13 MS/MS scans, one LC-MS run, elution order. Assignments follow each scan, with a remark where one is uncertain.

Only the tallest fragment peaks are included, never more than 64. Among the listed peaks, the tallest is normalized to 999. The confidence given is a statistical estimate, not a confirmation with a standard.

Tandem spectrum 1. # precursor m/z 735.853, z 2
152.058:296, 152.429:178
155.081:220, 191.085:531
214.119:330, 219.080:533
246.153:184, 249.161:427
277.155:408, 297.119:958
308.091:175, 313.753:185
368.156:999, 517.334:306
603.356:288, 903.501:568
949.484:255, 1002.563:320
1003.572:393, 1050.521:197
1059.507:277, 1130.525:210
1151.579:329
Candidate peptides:
#1 M[Oxidation]ATTTSTEN[Deamidated]SGLLK | 85%
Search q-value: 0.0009
Neutral mass: 1469.691 Da
Order not shown by the fragments: M1-A2, S6-N9, S10-K14
Peak assignments: 219.080: b2+; 191.085: a2+; 1151.579: y11+; 517.334: y5+; 949.484: y9+; 155.081: b2-CH4SO+

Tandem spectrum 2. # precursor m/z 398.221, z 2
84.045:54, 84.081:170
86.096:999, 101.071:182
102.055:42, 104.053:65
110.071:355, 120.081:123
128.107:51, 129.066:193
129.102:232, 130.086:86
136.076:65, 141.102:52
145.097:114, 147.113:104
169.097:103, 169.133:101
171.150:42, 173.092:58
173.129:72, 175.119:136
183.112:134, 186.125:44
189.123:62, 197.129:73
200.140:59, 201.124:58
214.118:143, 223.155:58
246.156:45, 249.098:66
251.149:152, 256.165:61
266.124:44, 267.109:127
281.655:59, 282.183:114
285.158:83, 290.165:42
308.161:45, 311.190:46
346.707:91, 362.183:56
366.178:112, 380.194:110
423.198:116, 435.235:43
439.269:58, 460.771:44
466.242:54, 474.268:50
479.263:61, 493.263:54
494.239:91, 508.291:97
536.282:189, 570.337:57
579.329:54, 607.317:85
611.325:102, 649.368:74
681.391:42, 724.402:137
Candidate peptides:
#1 AGVQ[Deamidated]HLLG | 60%
Neutral mass: 794.427 Da
Peak assignments: 86.096: imm(L/I); 110.071: imm(H); 129.066: b2+; 101.071: a2+; 724.402: y7+; 423.198: int(GVQ[Deamidated]H); 366.178: int(VQ[Deamidated]H); 380.194: int(Q[Deamidated]HL); 494.239: b5+; 607.317: b6+; 189.123: y2+; 479.263: int(VQ[Deamidated]HL); 200.140: a3+; 439.269: y4+; 466.242: a5+; 579.329: a6+

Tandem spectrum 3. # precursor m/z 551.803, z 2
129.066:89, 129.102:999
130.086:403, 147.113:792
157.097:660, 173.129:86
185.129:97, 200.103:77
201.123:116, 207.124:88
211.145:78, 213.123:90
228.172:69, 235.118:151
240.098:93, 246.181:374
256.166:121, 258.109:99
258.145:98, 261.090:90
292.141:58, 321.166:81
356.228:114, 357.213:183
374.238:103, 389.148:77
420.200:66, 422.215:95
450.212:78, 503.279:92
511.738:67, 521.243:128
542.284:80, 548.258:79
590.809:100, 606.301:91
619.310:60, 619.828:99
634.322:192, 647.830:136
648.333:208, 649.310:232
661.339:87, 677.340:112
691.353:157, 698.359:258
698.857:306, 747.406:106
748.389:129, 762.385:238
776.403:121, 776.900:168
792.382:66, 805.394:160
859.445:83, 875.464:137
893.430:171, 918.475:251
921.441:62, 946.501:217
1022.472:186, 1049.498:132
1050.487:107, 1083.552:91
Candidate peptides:
#1 IAAGVGSFQPR | 60%
Neutral mass: 1101.591 Da
Peak assignments: 918.475: y9+; 691.353: y6+; 256.166: b3+; 185.129: b2+; 228.172: a3+

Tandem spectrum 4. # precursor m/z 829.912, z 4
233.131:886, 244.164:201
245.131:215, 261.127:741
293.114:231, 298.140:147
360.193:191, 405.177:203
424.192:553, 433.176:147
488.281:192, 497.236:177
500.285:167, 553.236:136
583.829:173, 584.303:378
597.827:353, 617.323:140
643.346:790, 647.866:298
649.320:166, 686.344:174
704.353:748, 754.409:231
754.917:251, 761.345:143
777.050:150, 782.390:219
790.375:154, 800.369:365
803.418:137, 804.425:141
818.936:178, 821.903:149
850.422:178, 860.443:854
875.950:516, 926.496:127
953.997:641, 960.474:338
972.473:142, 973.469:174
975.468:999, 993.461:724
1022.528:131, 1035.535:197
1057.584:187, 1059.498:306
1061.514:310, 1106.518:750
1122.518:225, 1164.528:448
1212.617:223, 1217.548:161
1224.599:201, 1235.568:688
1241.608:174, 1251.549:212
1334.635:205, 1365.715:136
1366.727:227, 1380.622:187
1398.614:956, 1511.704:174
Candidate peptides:
#1 GRPSNHPVIVHVVDGADVGYWSDDVPEAAQK isolated at M+2 | 90%
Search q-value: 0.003
Neutral mass: 3315.619 Da (M+2 peak)
Order not shown by the fragments: G1-H6, P7-V10, V12-D14, G15-D17, D23-V25, P26-K31
Peak assignments: 643.346: y6+; 953.997: b19++; 875.950: b17++; 584.303: b17+++; 597.827: b11++; 1059.498: y10+; 754.917: b14++ isotope; 754.409: b14++; 1035.535: b20++; 1057.584: b10+; 497.236: int(PEAAQ); 973.469: y9+ isotope; 1511.704: b29-H2O++; 649.320: b6+; 298.140: int(PEA); 972.473: y9+; 617.323: b18+++

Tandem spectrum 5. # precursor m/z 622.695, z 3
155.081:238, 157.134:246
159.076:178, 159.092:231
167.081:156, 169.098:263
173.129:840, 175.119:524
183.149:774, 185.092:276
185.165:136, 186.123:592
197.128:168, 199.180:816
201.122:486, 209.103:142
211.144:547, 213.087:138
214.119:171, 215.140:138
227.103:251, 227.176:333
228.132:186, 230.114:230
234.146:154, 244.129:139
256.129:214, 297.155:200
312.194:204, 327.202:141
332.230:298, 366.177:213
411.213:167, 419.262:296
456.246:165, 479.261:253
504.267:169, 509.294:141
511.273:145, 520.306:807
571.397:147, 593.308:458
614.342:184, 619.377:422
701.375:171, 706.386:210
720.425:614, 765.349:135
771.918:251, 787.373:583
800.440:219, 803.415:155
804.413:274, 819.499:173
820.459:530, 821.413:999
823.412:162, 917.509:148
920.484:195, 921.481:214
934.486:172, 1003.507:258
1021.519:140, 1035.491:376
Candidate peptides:
#1 LLPPGNINLDVTVTSKK[Carbamidomethyl] | 45%
#2 LLPPGNINLDVTVTSK[Carbamidomethyl]K | 25%
The fragments leave the site open.
Neutral mass: 1865.063 Da
Peak assignments, assuming the first: 199.180: a2+; 520.306: y4+; 720.425: y6+; 186.123: y1-H2O+; 820.459: y15++; 593.308: int(PPGNIN); 619.377: y5+; 227.176: b2+; 332.230: y2+; 419.262: y3+; 479.261: int(PPGNI); 366.177: int(PPGN); 819.499: y7+; 456.246: int(INLD)

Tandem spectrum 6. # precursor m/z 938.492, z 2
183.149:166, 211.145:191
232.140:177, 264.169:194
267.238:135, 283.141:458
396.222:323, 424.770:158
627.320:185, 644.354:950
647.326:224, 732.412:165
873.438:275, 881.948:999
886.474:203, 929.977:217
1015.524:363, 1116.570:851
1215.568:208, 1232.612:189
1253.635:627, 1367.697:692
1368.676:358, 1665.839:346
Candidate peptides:
#1 IPANINHTELEPMAIGR | 99%
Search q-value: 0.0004
Neutral mass: 1874.969 Da
Order not shown by the fragments: A3-N4, I5-N6, L10-E11, P12-I15, G16-R17
Peak assignments: 881.948: y16++; 644.354: y6+; 1116.570: y10+; 1253.635: y11+; 283.141: int(PAN); 1015.524: y9+; 1665.839: y15+; 396.222: b4+; 873.438: y16-NH3++; 647.326: int(PANINH); 929.977: parent-NH3++; 886.474: y8+; 264.169: b3-H2O+; 211.145: b2+; 1232.612: b11+; 627.320: y11++; 232.140: y2+; 183.149: a2+

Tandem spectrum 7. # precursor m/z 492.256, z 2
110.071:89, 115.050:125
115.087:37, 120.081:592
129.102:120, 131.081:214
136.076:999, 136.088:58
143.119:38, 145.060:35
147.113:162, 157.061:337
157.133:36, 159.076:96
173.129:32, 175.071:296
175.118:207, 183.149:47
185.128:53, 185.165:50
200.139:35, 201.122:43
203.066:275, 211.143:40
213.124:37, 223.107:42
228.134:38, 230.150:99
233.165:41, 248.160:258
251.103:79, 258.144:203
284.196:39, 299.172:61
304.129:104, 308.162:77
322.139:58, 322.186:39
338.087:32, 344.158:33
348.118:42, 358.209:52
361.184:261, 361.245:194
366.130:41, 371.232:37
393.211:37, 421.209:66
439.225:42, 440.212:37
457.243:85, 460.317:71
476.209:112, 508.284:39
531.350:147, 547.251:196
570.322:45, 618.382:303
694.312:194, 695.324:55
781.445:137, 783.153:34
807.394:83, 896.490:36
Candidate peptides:
#1 SDYSAVITK | 99%
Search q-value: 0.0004
Neutral mass: 982.497 Da
Order not shown by the fragments: S1-D2
Peak assignments: 136.076: imm(Y); 618.382: y6+; 175.071: a2+; 203.066: b2+; 248.160: y2+; 258.144: int(SAV); 361.245: y3+; 147.113: y1+; 531.350: y5+; 781.445: y7+; 129.102: y1-H2O+; 304.129: int(YSA-H2O); 230.150: y2-H2O+; 460.317: y4+; 421.209: int(YSAV); 322.139: int(YSA); 348.118: b3-H2O+; 366.130: b3+; 284.196: int(AVI); 371.232: int(SAVI)

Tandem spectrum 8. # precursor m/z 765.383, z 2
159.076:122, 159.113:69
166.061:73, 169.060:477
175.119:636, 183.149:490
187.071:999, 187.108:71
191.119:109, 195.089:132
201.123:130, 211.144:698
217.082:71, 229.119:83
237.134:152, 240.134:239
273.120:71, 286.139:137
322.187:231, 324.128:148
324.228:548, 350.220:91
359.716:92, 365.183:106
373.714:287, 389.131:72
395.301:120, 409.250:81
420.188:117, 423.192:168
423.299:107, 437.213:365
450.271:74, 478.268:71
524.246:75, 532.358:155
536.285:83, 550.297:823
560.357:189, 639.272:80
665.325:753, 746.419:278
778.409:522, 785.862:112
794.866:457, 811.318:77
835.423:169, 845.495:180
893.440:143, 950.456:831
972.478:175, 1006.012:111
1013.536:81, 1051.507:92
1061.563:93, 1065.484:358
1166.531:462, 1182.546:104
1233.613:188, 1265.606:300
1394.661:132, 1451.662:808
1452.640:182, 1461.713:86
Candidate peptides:
#1 SVEEIHAIVDDFR | 70%
Neutral mass: 1528.751 Da
Peak assignments: 175.119: y1+; 437.213: y3+; 322.187: y2+; 972.478: y8+; 835.423: y7+; 420.188: y3-NH3+; 187.108: b2+; 159.113: a2+

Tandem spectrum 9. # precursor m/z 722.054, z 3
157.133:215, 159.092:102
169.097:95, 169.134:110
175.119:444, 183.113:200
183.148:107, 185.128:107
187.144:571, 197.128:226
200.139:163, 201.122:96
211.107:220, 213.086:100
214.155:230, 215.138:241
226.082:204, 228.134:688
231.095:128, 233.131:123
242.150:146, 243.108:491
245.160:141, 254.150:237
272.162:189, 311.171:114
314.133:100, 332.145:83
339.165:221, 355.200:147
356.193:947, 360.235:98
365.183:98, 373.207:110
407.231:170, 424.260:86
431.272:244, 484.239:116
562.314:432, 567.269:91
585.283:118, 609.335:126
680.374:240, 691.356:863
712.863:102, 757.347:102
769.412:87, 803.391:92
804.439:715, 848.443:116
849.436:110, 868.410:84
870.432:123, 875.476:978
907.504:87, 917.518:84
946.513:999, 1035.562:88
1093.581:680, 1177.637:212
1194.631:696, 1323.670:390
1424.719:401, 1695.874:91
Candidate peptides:
#1 INQIGTLTETFAAIEMAK[Carbamidomethyl]R | 90%
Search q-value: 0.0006
Neutral mass: 2163.140 Da
Order not shown by the fragments: I1-N2, G5-T6
Peak assignments: 946.513: y8+; 875.476: y7+; 356.193: b3+; 691.356: y5+; 804.439: y6+; 1194.631: y10+; 228.134: b2+; 1093.581: y9+; 187.144: int(TL-CO); 243.108: int(NQ); 175.119: y1+; 562.314: y4+; 1424.719: y12+; 1323.670: y11+; 431.272: y3+; 215.138: int(TL); 254.150: int(IGT-H2O); 214.155: int(QI-CO); 197.128: int(TL-H2O); 339.165: b3-NH3+; 211.107: b2-NH3+; 157.133: int(AI-CO); 272.162: int(IGT); 200.139: a2+; 242.150: int(QI); 231.095: int(TE); 609.335: b6-H2O+; 848.443: y15++; 373.207: int(GTLT); 185.128: int(AI); 712.863: y12++; 314.133: int(TET-H2O); 213.086: int(TE-H2O); 360.235: y2+; 1695.874: y15+; 769.412: y13++; 332.145: int(TET)

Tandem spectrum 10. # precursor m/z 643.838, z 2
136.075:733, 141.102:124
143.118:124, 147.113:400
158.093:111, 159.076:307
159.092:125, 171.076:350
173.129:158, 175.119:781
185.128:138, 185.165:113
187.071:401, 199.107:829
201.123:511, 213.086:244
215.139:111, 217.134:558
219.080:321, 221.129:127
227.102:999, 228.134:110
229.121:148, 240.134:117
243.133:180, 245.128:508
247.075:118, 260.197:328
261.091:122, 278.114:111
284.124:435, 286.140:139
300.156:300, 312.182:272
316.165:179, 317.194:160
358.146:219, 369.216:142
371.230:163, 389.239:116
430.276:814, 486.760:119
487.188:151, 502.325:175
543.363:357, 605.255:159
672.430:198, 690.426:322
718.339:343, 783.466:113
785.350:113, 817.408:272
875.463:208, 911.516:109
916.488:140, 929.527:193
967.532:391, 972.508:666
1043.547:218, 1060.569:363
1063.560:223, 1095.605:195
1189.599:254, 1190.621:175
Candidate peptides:
#1 PEMEQGLLEIK | 99%
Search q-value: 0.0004
Neutral mass: 1285.661 Da
Order not shown by the fragments: G6-L7
Peak assignments: 227.102: b2+; 199.107: a2+; 147.113: y1+; 1060.569: y9+; 260.197: y2+; 1189.599: y10+; 358.146: b3+; 1043.547: y9-NH3+; 672.430: y6+; 929.527: y8+; 502.325: y4+; 371.230: y3-H2O+; 487.188: b4+; 389.239: y3+; 785.350: b7+; 783.466: y7-NH3+; 911.516: y8-H2O+

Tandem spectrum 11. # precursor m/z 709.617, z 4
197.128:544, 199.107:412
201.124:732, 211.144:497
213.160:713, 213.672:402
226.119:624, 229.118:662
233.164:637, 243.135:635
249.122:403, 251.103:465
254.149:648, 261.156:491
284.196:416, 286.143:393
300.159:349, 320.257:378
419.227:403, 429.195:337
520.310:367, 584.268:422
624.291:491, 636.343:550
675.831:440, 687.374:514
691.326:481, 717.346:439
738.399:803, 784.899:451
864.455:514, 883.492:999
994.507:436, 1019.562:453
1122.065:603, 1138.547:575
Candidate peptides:
#1 VLAFYPGVGSPFHAWNNIIDFEGKR isolated at M+1 | 60%
Neutral mass: 2834.439 Da (M+1 peak)
Peak assignments: 213.160: b2+; 636.343: y5+; 864.455: y7+; 284.196: b3+

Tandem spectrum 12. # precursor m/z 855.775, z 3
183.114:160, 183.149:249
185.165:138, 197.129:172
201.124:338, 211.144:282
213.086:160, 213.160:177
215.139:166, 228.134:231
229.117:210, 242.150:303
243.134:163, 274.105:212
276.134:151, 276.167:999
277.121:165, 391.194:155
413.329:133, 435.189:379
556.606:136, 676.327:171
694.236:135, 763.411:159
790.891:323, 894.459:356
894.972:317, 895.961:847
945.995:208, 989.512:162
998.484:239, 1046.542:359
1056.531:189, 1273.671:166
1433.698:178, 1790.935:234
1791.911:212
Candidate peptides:
#1 TGFELQVPLFC[Carbamidomethyl]NIGDKIEIDTR | 90%
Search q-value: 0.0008
Neutral mass: 2564.303 Da
Order not shown by the fragments: T1-E4, L5-Q6, P8-L9, N12-I13, D15-I19, T21-R22
Peak assignments: 276.167: y2+; 895.961: y15++; 435.189: b4+; 1046.542: y9+; 201.124: int(ID-CO); 790.891: y13++; 242.150: int(LQ); 211.144: int(PL); 183.149: int(PL-CO); 1790.935: y15+; 228.134: int(QV); 229.117: int(ID); 1433.698: y12+; 197.129: int(VP); 676.327: b6+; 215.139: int(EL-CO); 1273.671: y11+; 277.121: int(FE); 243.134: int(EL); 989.512: y8+; 391.194: y3+

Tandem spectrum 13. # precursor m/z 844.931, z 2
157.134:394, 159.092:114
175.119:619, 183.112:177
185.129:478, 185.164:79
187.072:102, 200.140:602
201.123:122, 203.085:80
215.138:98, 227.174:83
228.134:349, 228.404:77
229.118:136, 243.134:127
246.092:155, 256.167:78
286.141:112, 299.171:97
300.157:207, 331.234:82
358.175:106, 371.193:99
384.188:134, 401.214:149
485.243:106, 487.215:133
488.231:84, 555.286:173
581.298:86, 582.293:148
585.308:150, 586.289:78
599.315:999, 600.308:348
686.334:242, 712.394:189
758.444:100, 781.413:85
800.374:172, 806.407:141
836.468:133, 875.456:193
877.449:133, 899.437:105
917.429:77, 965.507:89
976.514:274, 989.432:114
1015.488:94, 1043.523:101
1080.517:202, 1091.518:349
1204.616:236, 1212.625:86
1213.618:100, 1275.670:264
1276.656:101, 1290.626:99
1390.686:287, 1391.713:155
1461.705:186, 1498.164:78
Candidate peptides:
#1 NLADALDTYIPTPER | 99%
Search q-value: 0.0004
Neutral mass: 1687.847 Da
Order not shown by the fragments: N1-L2, P11-T12, P13-E14
Peak assignments: 599.315: y5+; 175.119: y1+; 200.140: a2+; 185.129: int(LA); 157.134: int(LA-CO); 1091.518: y9+; 228.134: b2+; 1390.686: y12+; 976.514: y8+; 1275.670: y11+; 1204.616: y10+; 300.157: int(LAD); 875.456: y7+; 712.394: y6+; 1461.705: y13+; 401.214: y3+; 582.293: y5-NH3+; 229.118: int(LD); 384.188: y3-NH3+; 201.123: int(LD-CO); 485.243: b5+; 187.072: int(AD); 371.193: int(LADA); 299.171: b3+; 581.298: b6-NH3+

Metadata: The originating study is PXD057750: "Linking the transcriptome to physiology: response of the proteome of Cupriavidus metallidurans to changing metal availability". Sample origin: Cupriavidus metallidurans CH34. Recorded for this sample: medium: Tris-buffered mineral salt medium with sodium gluconate. Digested with trypsin. For these measurements the instrument was Orbitrap Exploris 480 and fragmentation was done by HCD.